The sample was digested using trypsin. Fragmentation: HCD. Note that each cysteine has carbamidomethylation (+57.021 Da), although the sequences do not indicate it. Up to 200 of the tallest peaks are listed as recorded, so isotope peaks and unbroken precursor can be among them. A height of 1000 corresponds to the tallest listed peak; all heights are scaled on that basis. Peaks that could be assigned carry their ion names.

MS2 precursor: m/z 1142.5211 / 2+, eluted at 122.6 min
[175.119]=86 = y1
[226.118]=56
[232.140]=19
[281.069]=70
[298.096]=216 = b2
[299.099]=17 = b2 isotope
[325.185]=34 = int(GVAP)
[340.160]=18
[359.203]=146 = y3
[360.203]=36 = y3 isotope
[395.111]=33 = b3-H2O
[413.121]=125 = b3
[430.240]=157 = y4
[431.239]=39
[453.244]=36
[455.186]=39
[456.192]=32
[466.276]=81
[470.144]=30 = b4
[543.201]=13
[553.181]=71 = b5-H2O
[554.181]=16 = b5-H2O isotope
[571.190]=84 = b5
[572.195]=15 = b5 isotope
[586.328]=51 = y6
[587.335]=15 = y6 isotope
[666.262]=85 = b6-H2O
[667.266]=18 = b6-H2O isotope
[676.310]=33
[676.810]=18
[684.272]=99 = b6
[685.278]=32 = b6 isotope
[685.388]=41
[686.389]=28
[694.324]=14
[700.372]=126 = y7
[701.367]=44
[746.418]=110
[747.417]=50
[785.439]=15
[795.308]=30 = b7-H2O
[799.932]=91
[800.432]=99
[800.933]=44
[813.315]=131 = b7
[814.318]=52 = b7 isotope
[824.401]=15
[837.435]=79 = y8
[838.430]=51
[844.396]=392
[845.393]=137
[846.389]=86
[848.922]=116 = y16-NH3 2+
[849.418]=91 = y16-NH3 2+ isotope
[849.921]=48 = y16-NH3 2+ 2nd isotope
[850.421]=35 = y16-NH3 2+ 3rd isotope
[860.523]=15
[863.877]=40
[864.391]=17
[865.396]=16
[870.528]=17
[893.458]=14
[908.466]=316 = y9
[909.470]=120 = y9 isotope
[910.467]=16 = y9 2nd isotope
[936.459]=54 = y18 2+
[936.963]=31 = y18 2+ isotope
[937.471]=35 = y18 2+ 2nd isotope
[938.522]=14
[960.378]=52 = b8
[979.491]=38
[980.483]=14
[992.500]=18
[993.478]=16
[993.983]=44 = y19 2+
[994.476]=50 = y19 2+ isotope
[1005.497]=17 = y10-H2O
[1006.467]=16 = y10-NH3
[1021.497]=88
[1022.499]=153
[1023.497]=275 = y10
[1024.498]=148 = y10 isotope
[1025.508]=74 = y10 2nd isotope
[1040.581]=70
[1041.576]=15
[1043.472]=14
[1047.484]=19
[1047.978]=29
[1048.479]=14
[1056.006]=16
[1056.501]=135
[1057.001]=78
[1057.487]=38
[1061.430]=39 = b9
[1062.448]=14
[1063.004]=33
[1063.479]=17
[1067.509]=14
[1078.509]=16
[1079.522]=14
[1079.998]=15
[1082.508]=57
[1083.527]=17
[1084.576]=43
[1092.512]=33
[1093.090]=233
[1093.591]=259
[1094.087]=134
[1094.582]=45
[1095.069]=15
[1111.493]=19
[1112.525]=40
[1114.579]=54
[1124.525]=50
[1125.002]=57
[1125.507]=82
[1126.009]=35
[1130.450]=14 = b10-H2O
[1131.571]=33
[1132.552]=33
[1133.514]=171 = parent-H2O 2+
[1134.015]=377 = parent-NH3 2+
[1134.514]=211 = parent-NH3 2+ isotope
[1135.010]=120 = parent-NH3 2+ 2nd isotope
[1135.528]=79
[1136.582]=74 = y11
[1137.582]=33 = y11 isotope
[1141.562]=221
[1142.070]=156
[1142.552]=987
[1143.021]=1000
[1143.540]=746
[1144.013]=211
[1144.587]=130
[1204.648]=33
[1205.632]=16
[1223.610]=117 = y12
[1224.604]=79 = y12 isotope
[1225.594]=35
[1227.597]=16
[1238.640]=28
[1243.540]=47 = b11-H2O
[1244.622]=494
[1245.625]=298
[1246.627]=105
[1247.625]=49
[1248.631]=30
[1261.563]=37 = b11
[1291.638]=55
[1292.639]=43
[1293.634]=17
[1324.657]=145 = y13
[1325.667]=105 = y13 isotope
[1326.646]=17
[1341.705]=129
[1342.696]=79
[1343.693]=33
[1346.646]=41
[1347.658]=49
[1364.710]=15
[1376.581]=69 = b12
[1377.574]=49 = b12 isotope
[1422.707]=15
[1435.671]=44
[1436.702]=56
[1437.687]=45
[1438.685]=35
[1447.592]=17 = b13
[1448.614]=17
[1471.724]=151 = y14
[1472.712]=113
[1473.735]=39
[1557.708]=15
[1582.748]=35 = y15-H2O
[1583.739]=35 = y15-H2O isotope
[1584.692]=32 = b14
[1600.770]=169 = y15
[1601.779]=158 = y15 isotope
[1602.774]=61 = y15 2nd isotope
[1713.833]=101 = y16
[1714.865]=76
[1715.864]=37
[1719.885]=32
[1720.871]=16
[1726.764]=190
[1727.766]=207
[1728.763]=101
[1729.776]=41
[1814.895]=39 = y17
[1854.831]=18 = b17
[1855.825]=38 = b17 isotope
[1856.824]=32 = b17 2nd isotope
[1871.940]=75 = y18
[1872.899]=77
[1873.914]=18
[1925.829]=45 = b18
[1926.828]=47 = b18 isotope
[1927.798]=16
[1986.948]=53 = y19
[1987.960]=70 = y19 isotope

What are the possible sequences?
CHDGTIEFTSIDAHNGVAPSR (0.99)

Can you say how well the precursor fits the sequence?
We calculate m/z 1142.5242, so the error is -2.7 ppm.

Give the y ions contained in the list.
y1, y3, y4, y6, y7, y8, y9, y10, y11, y12, y13, y14, y15, y16, y17, y18 and y19.